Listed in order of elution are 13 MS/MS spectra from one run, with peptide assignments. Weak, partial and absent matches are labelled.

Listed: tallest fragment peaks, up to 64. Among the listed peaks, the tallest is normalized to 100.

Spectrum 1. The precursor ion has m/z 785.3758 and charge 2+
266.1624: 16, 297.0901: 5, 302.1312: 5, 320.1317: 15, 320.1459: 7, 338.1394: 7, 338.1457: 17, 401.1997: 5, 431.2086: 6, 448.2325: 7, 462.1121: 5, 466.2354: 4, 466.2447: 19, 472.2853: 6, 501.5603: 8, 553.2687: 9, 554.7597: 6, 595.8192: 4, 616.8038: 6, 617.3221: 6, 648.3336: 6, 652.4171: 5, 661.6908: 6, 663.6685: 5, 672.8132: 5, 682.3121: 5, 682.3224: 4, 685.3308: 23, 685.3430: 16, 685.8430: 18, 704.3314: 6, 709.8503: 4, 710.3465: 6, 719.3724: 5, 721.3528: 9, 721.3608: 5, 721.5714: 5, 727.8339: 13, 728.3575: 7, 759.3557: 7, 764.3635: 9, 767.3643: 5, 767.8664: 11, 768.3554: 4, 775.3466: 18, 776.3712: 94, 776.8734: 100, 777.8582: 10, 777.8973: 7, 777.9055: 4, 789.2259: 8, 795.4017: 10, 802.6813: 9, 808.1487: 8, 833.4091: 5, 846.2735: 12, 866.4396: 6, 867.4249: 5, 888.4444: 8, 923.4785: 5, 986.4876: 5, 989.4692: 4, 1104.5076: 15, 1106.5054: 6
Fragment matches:
- 775.3466: y6
- 888.4444: y7
- 1104.5076: y9
- 616.8038: y10++
- 685.3308: y11++
- 338.1457: b3
- 466.2447: b4
- 553.2687: b5
- 682.3121: b6
- 795.4017: b7
- 866.4396: b8
- 320.1317: b3-H2O
- 448.2325: b4-H2O
- 986.4876: b9-NH3
- 709.8503: b12-H2O++
- 710.3465: b12-NH3++
- 776.3712: precursor-H2O++
- 776.8734: precursor-NH3++
- 266.1624: int. HK
- 401.1997: int. SEIA
Top candidate: EAHKSEIAHRYND
Match probability: 99%
Formula: C66H100N22O23 | Monoisotopic mass: 1568.7332 Da | Precursor mass error: +2.5 ppm | From protein: Albumin (Alb, P07724) | Location: 25-37 | Measured neutral mass: 1568.737 Da

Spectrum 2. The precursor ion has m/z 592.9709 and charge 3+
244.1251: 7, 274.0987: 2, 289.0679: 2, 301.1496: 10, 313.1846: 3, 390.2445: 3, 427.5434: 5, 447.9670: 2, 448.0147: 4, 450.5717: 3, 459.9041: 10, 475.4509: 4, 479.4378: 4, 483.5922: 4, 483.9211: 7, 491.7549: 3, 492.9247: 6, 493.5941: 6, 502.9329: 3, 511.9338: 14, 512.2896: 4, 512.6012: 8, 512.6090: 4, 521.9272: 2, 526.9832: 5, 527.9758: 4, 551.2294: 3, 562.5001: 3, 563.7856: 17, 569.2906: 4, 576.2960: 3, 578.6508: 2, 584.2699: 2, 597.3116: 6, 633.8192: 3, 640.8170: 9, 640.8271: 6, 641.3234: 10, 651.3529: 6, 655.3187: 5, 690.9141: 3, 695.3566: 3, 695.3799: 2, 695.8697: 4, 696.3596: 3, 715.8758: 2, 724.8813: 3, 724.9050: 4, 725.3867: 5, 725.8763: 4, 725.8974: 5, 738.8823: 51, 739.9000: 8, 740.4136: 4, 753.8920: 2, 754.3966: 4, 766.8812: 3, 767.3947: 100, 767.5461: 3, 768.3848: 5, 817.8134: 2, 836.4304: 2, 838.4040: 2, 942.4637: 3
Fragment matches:
- 244.1251: y3
- 301.1496: y4
- 651.3529: y8
- 836.4304: y10
- 768.3848: y17++
- 512.6012: y17+++
- 641.3234: b7
- 563.7856: b12++
- 640.8170: b14++
- 738.8823: b16++
- 767.3947: b17++
Top candidate: SGPVGKDGRSGQPGPVGPAG
Match probability: 90%
Formula: C74H121N25O26 | Monoisotopic mass: 1775.8915 Da | Precursor mass error: -0.3 ppm | From protein: Collagen alpha-2(I) chain (Col1a2, Q01149) | Location: 1065-1084 | Measured neutral mass: 1775.891 Da

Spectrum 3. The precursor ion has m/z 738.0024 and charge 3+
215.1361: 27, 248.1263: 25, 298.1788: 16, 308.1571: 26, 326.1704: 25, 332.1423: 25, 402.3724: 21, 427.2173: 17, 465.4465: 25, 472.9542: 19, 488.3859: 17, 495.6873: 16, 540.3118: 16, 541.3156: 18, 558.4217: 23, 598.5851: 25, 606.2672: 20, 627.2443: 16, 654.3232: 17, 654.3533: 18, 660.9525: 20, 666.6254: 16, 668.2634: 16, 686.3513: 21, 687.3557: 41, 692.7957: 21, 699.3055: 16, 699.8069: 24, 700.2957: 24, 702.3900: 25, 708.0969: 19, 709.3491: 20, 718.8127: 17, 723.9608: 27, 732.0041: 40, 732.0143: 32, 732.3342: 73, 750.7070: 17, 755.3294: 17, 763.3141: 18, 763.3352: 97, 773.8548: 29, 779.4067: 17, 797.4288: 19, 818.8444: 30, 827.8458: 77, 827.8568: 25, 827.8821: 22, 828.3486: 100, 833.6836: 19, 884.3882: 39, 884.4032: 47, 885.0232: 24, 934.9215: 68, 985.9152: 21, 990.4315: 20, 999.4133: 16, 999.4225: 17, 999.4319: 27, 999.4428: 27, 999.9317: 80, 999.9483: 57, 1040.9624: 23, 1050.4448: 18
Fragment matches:
- 686.3513: y6
- 606.2672: y11++
- 699.3055: y13++
- 763.3352: y15++
- 827.8458: y16++
- 884.3882: y17++
- 934.9215: y18++
- 999.4428: y19++
- 666.6254: y19+++
- 215.1361: b2
- 687.3557: b6
- 818.8444: y16-H2O++
- 990.4315: y19-H2O++
- 1040.9624: y20-H2O++
- 326.1704: b3-H2O
- 427.2173: b4-H2O
- 540.3118: b5-H2O
- 732.0041: precursor-H2O+++
- 732.3342: precursor-NH3+++
- 699.8069: y13++ 13C
- 828.3486: y16++ 13C
- 999.9483: y19++ 13C
Top candidate: LTETIEGADAEDGHSPGEQQK
Match probability: 90%
Formula: C90H142N26O39 | Monoisotopic mass: 2210.9927 Da | Precursor mass error: -3.3 ppm | Measured neutral mass: 2210.985 Da

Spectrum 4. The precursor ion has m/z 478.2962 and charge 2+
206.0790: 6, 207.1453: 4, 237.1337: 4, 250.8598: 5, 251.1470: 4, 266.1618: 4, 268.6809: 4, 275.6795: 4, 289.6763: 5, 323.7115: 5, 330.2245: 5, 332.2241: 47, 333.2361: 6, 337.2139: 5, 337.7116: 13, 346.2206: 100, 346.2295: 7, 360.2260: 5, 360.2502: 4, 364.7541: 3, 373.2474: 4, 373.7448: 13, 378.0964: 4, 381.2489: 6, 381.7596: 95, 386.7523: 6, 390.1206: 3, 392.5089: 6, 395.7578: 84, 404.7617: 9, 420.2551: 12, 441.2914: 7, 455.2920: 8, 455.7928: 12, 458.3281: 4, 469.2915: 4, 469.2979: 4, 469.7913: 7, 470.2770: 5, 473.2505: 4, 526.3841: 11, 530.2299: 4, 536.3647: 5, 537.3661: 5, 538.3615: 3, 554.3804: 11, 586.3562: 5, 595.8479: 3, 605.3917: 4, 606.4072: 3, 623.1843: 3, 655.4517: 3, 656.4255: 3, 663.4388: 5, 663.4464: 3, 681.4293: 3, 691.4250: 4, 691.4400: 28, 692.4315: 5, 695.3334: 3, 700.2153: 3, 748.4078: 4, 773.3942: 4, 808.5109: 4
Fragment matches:
- 441.2914: b4
- 554.3804: b5
- 691.4400: b6
- 346.2206: b6++
- 395.7578: b7++
- 536.3647: b5-H2O
- 337.2139: b6-H2O++
- 337.7116: b6-NH3++
- 386.7523: b7-H2O++
- 526.3841: a5
- 663.4464: a6
- 469.2915: precursor-H2O++
- 237.1337: int. HV
Top candidate: RGVKLHVF
Match probability: 65%
Measured neutral mass: 954.578 Da

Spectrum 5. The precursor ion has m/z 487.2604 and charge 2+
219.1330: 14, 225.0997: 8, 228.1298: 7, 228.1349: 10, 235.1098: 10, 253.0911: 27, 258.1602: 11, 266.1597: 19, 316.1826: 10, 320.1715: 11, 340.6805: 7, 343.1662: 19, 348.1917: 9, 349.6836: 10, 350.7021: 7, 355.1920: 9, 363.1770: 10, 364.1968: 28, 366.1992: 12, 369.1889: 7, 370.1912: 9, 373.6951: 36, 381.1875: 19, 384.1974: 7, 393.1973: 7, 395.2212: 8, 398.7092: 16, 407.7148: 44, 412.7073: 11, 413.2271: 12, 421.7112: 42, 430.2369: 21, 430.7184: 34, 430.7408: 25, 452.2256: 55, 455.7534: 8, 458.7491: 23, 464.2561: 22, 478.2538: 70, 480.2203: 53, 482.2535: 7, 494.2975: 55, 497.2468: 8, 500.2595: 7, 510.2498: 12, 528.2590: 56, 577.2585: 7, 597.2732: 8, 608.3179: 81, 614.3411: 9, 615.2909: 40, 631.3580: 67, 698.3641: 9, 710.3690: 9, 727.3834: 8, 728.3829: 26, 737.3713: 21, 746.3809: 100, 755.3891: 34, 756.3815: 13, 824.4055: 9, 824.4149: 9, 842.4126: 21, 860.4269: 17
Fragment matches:
- 219.1330: y2
- 366.1992: y3
- 494.2975: y4
- 631.3580: y5
- 316.1826: y5++
- 746.3809: y6
- 373.6951: y6++
- 430.2369: y7++
- 458.7491: y8++
- 228.1349: b3
- 343.1662: b4
- 480.2203: b5
- 608.3179: b6
- 755.3891: b7
- 842.4126: b8
- 421.7112: b8++
- 348.1917: y3-H2O
- 728.3829: y6-H2O
- 737.3713: b7-H2O
- 369.1889: b7-H2O++
- 824.4055: b8-H2O
- 412.7073: b8-H2O++
- 452.2256: a5
- 478.2538: precursor-H2O++
- 225.0997: int. DH-CO
- 235.1098: int. FS
- 253.0911: int. DH
- 266.1597: int. HK
- 381.1875: int. DHK
- 413.2271: int. HKF
- 500.2595: int. HKFS
- 528.2590: int. DHKF
Top candidate: GGIDHKFSL
Match probability: 99%
Formula: C44H68N12O13 | Monoisotopic mass: 972.5029 Da | Precursor mass error: +3.5 ppm | From protein: Apolipoprotein B-100 (Apob, E9Q414) | Location: 3470-3478 | Measured neutral mass: 972.506 Da

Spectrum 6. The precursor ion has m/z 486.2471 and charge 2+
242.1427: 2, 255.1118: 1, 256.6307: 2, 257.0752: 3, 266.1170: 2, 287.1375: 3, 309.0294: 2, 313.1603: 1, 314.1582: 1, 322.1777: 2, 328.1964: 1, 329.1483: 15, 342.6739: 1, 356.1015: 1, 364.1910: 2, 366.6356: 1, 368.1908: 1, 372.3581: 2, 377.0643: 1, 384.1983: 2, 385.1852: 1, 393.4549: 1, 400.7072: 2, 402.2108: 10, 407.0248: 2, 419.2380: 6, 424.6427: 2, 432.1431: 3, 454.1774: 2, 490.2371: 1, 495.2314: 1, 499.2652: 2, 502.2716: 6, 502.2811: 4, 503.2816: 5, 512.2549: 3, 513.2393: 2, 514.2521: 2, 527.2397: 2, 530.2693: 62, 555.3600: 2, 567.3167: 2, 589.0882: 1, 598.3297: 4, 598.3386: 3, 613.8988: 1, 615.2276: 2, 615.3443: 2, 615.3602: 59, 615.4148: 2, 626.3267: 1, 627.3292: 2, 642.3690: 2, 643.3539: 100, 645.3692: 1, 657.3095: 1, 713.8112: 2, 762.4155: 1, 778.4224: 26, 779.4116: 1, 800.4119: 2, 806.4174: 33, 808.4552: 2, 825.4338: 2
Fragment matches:
- 329.1483: y2
- 402.2108: b4
- 530.2693: b5
- 643.3539: b6
- 322.1777: b6++
- 806.4174: b7
- 384.1983: b4-H2O
- 385.1852: b4-NH3
- 512.2549: b5-H2O
- 513.2393: b5-NH3
- 256.6307: b5-H2O++
- 626.3267: b6-NH3
- 502.2716: a5
- 615.3602: a6
- 778.4224: a7
Top candidate: RGTSQLYF
Match probability: 90%
Formula: C44H66N12O13 | Monoisotopic mass: 970.4872 Da | Precursor mass error: -7.8 ppm | From protein: Delta(3,5)-Delta(2,4)-dienoyl-CoA isomerase, mitochondrial (Ech1, O35459) | Location: 20-27 | Measured neutral mass: 970.480 Da

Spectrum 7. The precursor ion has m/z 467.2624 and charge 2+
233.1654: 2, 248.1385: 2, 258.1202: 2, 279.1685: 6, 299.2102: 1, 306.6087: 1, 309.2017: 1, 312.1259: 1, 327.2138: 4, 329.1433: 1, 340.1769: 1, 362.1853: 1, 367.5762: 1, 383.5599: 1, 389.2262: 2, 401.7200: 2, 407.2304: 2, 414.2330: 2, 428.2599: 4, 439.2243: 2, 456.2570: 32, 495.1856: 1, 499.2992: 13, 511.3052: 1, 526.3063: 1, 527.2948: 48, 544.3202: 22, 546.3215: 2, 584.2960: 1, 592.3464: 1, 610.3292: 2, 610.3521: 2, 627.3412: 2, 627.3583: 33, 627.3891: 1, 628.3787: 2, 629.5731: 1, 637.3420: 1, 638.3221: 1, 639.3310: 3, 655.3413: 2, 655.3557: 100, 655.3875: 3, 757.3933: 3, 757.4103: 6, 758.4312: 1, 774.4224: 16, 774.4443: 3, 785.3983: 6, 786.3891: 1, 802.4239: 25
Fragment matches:
- 279.1685: y2
- 407.2304: y3
- 327.2138: b3
- 456.2570: b4
- 527.2948: b5
- 655.3557: b6
- 802.4239: b7
- 401.7200: b7++
- 309.2017: b3-H2O
- 439.2243: b4-NH3
- 637.3420: b6-H2O
- 638.3221: b6-NH3
- 785.3983: b7-NH3
- 428.2599: a4
- 499.2992: a5
- 627.3583: a6
- 774.4224: a7
Top candidate: RGIEAQFL
Match probability: 98%
Formula: C42H68N12O12 | Monoisotopic mass: 932.5080 Da | Precursor mass error: +2.4 ppm | Measured neutral mass: 932.510 Da

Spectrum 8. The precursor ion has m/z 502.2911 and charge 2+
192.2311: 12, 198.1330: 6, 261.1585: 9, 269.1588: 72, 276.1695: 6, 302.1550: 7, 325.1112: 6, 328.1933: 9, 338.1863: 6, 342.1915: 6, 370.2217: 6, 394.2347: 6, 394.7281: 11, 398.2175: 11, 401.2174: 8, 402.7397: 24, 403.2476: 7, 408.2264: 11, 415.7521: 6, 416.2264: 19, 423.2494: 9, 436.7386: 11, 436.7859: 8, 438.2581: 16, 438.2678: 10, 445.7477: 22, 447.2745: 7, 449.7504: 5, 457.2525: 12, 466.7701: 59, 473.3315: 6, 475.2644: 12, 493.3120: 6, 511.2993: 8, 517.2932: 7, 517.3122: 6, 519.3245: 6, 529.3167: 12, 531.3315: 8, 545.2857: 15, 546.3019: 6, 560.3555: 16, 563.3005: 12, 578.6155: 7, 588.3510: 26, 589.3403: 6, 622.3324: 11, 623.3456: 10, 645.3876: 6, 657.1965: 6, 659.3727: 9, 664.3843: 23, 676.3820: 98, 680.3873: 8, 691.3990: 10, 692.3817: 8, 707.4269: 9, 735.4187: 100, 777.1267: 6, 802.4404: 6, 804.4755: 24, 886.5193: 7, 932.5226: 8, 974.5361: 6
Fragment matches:
- 269.1588: y2
- 416.2264: y3
- 529.3167: y4
- 676.3820: y5
- 804.4755: y6
- 402.7397: y6++
- 438.2581: y7++
- 932.5226: y8
- 466.7701: y8++
- 328.1933: b4
- 475.2644: b5
- 588.3510: b6
- 735.4187: b7
- 436.7386: b8++
- 398.2175: y3-H2O
- 511.2993: y4-H2O
- 394.2347: y6-NH3++
- 457.2525: b5-H2O
- 560.3555: a6
- 261.1585: int. FL
- 276.1695: int. KF
- 408.2264: int. FLF
- 545.2857: int. FLFH
Top candidate: AGAKFLFHL
Match probability: 99%
Formula: C50H74N12O10 | Monoisotopic mass: 1002.5651 Da | Precursor mass error: +2.5 ppm | From protein: Signal transducer and activator of transcription 2 (Stat2, Q9WVL2) | Location: 265-273 | Measured neutral mass: 1002.568 Da

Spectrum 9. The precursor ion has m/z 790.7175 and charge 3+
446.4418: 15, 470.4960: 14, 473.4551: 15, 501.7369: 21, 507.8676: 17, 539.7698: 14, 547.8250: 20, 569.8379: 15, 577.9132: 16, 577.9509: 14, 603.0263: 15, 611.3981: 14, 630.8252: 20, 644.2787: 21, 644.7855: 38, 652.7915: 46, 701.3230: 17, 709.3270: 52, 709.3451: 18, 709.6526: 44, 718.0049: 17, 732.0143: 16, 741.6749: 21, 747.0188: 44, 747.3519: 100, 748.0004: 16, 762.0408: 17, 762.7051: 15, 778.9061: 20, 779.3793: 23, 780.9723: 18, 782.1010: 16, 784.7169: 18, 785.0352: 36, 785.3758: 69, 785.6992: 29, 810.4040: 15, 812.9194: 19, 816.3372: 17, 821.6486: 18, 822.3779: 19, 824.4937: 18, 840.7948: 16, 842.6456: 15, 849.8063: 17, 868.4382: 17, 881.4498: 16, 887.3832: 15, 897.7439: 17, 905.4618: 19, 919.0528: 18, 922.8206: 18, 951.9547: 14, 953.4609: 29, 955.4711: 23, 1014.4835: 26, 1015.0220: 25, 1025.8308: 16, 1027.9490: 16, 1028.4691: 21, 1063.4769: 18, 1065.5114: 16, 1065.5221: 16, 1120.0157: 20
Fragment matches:
- 953.4609: y8
- 1014.4835: y18++
- 501.7369: b10++
- 652.7915: b13++
- 709.3270: b14++
- 1027.9490: b19++
- 1063.4769: b20++
- 1120.0157: b21++
- 644.2787: b13-NH3++
- 784.7169: precursor-H2O+++
- 785.0352: precursor-NH3+++
- 785.3758: precursor-NH3+++ 13C
Top candidate: SPGTSDTKDLMGNIEQNEHAII
Match probability: 90%
Formula: C98H160N28O38S | Monoisotopic mass: 2369.1169 Da | Precursor mass error: +5.8 ppm | From protein: Macrophage mannose receptor 1 (Mrc1, Q61830) | Location: 1435-1456 | Measured neutral mass: 2369.131 Da

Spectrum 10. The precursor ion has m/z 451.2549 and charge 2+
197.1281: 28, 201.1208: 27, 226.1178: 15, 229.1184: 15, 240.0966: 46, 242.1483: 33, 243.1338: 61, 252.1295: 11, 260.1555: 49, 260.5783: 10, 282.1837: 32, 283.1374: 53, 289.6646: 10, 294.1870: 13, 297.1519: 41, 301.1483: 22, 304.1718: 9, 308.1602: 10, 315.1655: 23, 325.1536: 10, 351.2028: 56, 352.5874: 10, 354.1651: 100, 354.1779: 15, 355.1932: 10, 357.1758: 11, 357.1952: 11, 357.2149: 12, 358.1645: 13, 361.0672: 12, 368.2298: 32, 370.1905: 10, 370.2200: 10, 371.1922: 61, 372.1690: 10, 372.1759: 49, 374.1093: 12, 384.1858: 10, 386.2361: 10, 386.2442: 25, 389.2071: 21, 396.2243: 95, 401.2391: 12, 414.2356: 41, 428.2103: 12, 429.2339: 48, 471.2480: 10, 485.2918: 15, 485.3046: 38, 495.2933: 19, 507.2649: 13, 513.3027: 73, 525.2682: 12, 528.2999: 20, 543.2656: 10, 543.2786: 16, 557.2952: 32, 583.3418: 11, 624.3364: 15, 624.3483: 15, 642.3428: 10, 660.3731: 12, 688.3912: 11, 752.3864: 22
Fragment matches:
- 260.1555: y2
- 389.2071: y3
- 688.3912: y6
- 301.1483: b4
- 414.2356: b5
- 513.3027: b6
- 642.3428: b7
- 242.1483: y2-H2O
- 243.1338: y2-NH3
- 371.1922: y3-H2O
- 372.1759: y3-NH3
- 471.2480: y4-NH3
- 583.3418: y5-H2O
- 283.1374: b4-H2O
- 396.2243: b5-H2O
- 495.2933: b6-H2O
- 624.3364: b7-H2O
- 752.3864: b8-H2O
- 485.3046: a6
- 357.1758: int. VEQ
- 357.2149: int. GVSL
- 429.2339: int. SLVE
Top candidate: GGVSLVEQL
Match probability: 99%
Formula: C39H68N10O14 | Monoisotopic mass: 900.4916 Da | Precursor mass error: +4.0 ppm | From protein: Histidine--tRNA ligase, cytoplasmic (Hars1, Q61035) | Location: 275-283 | Measured neutral mass: 900.495 Da

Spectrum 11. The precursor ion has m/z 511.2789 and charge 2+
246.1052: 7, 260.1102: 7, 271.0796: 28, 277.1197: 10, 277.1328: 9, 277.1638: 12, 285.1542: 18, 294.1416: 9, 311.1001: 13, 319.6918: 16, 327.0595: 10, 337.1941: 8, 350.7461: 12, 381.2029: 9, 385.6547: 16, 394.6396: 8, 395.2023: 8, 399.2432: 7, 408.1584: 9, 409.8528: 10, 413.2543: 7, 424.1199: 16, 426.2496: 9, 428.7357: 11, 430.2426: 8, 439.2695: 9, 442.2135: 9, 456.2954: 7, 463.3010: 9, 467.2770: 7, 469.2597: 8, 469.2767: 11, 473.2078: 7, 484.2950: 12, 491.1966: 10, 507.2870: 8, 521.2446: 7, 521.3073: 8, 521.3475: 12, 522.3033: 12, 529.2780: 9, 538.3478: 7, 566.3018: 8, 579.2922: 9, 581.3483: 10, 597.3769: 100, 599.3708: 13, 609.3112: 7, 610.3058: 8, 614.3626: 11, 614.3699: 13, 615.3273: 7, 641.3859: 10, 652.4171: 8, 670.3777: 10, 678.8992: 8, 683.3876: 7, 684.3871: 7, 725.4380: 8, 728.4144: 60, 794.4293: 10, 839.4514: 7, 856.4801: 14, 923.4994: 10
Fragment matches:
- 294.1416: y2
- 609.3112: y5
- 285.1542: b3
- 413.2543: b4
- 484.2950: b5
- 597.3769: b6
- 728.4144: b7
- 856.4801: b8
- 428.7357: b8++
- 277.1197: y2-NH3
- 408.1584: y3-NH3
- 521.2446: y4-NH3
- 839.4514: b8-NH3
- 456.2954: a5
Top candidate: NGLKALMQF
Match probability: 99%
Formula: C46H76N12O12S | Monoisotopic mass: 1020.5426 Da | Precursor mass error: +0.6 ppm | From protein: E3 ubiquitin-protein ligase UBR1 (Ubr1, O70481) | Location: 1357-1365 | Measured neutral mass: 1020.543 Da

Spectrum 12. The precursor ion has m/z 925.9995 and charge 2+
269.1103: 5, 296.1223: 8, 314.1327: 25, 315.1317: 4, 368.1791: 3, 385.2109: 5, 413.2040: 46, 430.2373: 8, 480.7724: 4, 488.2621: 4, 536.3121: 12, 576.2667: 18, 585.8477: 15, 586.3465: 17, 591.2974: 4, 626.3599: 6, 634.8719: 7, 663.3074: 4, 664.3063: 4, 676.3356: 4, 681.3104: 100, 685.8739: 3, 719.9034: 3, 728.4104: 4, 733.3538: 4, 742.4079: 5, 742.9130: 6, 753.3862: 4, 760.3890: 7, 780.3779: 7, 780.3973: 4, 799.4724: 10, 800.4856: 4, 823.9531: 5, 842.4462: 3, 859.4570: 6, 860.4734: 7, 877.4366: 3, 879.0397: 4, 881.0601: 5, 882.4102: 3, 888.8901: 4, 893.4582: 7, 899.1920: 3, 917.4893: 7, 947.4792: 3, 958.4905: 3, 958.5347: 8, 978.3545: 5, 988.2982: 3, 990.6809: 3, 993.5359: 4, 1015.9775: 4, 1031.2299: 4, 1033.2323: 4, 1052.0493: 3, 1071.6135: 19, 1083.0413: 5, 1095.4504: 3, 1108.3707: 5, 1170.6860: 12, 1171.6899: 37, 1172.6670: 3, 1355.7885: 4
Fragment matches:
- 269.1103: y2
- 368.1791: y3
- 681.3104: y6
- 780.3779: y7
- 893.4582: y8
- 760.3890: b7
- 859.4570: b8
- 430.2373: b8++
- 958.5347: b9
- 1071.6135: b10
- 536.3121: b10++
- 1170.6860: b11
- 585.8477: b11++
- 742.4079: b14++
- 663.3074: y6-H2O
- 842.4462: b8-NH3
- 917.4893: precursor-NH3++
- 296.1223: int. PSE-H2O
- 314.1327: int. PSE
- 413.2040: int. VPSE
- 576.2667: int. PSEVY
- 586.3465: b11++ 13C
- 742.9130: b14++ 13C
Top candidate: ATAKPQYVVLVPSEVYS
Match probability: 90%
Formula: C86H135N19O26 | Monoisotopic mass: 1849.9826 Da | Precursor mass error: +1.0 ppm | Measured neutral mass: 1849.984 Da

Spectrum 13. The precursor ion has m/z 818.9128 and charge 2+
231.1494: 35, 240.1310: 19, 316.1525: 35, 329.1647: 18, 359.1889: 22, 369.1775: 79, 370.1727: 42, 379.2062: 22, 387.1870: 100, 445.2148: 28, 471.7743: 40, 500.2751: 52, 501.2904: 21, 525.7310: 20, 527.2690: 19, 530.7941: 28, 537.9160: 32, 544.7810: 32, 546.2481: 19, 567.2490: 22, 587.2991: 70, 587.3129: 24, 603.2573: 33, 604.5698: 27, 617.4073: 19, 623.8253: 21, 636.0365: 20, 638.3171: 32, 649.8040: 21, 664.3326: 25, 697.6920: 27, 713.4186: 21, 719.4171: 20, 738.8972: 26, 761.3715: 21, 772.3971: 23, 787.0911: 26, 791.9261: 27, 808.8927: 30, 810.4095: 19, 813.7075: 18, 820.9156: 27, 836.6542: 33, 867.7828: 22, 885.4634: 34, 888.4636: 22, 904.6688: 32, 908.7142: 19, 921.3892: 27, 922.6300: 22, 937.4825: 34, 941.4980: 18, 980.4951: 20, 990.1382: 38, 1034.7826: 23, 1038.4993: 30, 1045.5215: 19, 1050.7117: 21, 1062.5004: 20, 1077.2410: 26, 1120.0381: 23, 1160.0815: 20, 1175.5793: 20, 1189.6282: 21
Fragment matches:
- 316.1525: b3
- 387.1870: b4
- 500.2751: b5
- 587.2991: b6
- 941.4980: b9
- 544.7810: b10++
- 369.1775: b4-H2O
- 772.3971: b15-H2O++
- 359.1889: a4
- 810.4095: precursor-NH3++
Top candidate: [Acetyl]-SVSALSPTRFADSLSG
Match probability: 90%
Formula: C70H113N19O26 | Monoisotopic mass: 1635.8104 Da | Precursor mass error: +0.4 ppm | Measured neutral mass: 1635.811 Da

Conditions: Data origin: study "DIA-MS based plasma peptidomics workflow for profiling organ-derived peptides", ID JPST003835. Sample species: Mus musculus. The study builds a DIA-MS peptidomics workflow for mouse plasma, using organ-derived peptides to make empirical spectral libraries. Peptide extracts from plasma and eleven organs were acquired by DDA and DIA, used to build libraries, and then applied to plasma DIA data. Sample details: material: plasma; extract: endogenous peptide extract. Keep in mind that nobody digested this sample with a protease before measuring it. For these measurements the instrument was timsTOF HT.